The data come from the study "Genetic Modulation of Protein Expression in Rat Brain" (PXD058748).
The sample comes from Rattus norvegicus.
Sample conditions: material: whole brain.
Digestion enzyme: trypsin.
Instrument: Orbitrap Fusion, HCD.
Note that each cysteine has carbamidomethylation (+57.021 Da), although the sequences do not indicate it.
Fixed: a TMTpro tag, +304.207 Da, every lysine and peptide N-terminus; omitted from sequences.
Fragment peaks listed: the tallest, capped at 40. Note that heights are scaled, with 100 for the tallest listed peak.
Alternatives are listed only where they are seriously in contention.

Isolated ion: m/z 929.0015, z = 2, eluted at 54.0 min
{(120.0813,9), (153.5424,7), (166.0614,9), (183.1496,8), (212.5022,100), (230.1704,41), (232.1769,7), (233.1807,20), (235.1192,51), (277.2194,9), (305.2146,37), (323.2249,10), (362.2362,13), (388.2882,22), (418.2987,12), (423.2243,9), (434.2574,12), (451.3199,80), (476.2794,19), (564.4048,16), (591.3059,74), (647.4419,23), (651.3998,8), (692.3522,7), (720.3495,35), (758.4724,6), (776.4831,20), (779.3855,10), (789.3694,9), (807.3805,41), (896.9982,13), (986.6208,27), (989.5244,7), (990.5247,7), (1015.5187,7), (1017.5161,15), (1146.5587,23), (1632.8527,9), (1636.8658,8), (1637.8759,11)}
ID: GNDESPIEM[Oxidation]IK
Reliability: very high
Modifications: oxidation on M9
Calculated monoisotopic mass: 1855.9847 Da
Mass error: +2.0 ppm
Bonds covered: 9 of 10
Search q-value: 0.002
Order not shown by the fragments: P6-I7
Interpreted peaks: 305.2146 [tag ion] | 362.2362 [b_1] | 451.3199 [y_1] | 476.2794 [b_2] | 564.4048 [y_2] | 591.3059 [b_3] | 647.4419 [y_3-CH4SO] | 692.3522 [a_4] | 720.3495 [b_4] | 776.4831 [y_4-CH4SO] | 779.3855 [a_5] | 789.3694 [b_5-H2O] | 807.3805 [b_5] | 896.9982 [parent-CH4SO^2+] | 986.6208 [y_6-CH4SO] | 989.5244 [a_7] | 990.5247 [a_7 isotope] | 1017.5161 [b_7] | 1146.5587 [b_8]